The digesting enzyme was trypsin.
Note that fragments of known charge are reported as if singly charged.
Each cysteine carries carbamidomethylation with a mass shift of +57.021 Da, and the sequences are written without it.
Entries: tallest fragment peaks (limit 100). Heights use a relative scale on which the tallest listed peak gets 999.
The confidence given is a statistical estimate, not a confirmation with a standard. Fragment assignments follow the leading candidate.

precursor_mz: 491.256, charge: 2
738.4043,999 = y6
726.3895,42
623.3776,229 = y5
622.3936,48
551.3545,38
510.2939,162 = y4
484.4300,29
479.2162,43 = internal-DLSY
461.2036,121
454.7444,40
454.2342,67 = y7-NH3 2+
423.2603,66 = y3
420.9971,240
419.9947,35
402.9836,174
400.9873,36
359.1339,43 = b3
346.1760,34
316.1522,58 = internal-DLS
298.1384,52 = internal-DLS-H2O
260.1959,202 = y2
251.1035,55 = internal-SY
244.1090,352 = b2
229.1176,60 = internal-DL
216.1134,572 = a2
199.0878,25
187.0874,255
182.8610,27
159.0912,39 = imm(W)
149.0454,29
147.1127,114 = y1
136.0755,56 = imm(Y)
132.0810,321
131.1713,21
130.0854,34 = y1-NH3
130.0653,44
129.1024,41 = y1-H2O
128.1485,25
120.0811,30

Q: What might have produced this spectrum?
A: GWDLSYLK
Estimated confidence: almost certain, 99%

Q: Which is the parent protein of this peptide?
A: SFRICE_019123 (LOC118273956, A0A2H1WQ65, Spodoptera frugiperda), residues 265 to 272; it is shared, with other genes numbering 1.

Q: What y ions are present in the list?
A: y1, y2, y3, y4, y5 and y6.